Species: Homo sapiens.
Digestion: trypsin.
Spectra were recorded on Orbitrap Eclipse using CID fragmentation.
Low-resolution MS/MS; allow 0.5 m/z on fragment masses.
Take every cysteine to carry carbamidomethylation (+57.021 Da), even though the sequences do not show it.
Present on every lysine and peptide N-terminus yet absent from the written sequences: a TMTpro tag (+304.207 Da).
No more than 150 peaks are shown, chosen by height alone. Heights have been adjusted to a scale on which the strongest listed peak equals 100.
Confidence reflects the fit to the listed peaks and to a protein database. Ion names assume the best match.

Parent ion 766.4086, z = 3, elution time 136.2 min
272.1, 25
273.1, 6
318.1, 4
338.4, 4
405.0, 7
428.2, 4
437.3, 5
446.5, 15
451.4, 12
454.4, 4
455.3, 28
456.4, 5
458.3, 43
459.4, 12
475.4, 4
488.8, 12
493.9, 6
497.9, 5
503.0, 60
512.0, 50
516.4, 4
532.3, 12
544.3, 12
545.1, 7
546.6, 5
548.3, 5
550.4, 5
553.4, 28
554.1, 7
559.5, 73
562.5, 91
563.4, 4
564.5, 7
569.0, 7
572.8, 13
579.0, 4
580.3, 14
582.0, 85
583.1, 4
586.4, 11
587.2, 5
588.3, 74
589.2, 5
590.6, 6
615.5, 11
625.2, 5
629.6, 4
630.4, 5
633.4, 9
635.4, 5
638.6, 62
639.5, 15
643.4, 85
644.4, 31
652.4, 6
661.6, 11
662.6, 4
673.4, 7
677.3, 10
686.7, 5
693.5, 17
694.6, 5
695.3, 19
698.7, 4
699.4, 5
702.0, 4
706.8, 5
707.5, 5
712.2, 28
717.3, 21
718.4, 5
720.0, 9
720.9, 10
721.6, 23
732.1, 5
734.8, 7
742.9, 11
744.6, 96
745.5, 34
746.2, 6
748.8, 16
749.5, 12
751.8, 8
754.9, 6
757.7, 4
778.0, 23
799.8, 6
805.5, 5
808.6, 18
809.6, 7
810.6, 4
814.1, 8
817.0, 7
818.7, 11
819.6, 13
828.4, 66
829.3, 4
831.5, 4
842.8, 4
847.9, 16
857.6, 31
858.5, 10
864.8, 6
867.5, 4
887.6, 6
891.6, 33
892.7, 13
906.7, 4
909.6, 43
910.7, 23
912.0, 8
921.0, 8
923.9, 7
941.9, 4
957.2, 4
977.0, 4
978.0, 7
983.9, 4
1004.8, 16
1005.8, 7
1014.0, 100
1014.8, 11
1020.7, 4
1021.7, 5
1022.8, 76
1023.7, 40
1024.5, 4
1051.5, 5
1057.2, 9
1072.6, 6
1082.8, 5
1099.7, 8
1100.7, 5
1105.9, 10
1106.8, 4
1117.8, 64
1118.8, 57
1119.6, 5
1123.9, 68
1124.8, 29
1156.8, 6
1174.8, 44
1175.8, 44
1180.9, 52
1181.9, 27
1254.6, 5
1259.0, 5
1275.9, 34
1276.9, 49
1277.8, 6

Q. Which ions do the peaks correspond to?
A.
458.3 → y3
459.4 → y3 13C
559.5 → y9(2+)
562.5 → b3-H2O or b8(2+)
582.0 → b9-H2O(2+)
586.4 → y4
587.2 → y4 13C
588.3 → y10(2+)
638.6 → y11(2+)
643.4 → y5
644.4 → y5 13C
693.5 → b4
694.6 → b4 13C
695.3 → y12(2+)
712.2 → b11-H2O(2+)
744.6 → y6
808.6 → b5
809.6 → b5 13C
828.4 → b13(2+)
847.9 → b14-H2O(2+)
857.6 → y7
858.5 → y7 13C
891.6 → b6-H2O
892.7 → b6-H2O 13C
909.6 → b6
910.7 → b6 13C
1004.8 → b16-H2O(2+) or b7-H2O
1020.7 → y8
1022.8 → b7
1023.7 → b7 13C
1105.9 → b8-H2O
1106.8 → b8-H2O 13C
1117.8 → y9
1118.8 → y9 13C
1123.9 → b8
1124.8 → b8 13C
1174.8 → y10
1180.9 → b9
1181.9 → b9 13C
1275.9 → y11

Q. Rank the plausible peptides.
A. TSSLDTITGPYLTGQWPR
Confidence: 99%

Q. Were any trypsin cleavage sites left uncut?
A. There are none.